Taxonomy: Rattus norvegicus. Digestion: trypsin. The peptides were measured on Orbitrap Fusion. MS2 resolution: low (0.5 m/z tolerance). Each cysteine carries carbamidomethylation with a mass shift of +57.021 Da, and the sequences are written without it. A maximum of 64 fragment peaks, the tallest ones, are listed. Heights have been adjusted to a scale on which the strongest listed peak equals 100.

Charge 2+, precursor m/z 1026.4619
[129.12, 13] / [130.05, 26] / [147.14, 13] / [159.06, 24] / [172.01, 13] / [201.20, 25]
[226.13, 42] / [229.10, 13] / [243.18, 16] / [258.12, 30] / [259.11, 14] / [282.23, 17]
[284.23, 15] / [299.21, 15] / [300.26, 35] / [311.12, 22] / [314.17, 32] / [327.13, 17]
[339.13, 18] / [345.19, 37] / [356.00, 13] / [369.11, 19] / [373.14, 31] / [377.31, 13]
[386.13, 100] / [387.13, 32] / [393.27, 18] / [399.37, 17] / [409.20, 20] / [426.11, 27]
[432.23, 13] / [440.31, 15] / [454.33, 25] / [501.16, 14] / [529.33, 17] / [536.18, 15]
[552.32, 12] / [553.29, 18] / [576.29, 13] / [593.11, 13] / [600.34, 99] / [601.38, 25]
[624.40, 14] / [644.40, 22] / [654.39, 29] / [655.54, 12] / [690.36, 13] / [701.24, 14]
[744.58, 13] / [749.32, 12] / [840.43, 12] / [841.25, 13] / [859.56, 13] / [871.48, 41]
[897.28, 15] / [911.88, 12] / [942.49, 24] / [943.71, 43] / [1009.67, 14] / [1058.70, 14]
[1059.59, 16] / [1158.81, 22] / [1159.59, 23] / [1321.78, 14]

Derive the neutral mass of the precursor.
That works out to 2050.909 Da: (m/z − 1.00728) × 2.

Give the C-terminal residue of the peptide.
That is arginine (R).

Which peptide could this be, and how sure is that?
WASLADSYTDAGLAEDGPGR (high, 90%)

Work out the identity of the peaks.
b2 258.12; y3-H2O 311.12; b3-H2O 327.13; b3 345.19; y4 386.13; y4 13C 387.13; b4-H2O 440.31; y5 501.16; b5 529.33; b6 644.40; y7 701.24; y9 871.48; y10 942.49; y13 1321.78

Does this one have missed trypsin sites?
None.

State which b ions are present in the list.
b2, b3, b5 and b6.

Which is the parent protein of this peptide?
Centrosomal protein 170B (Cep170b, D4A1G8), residues 663 to 682.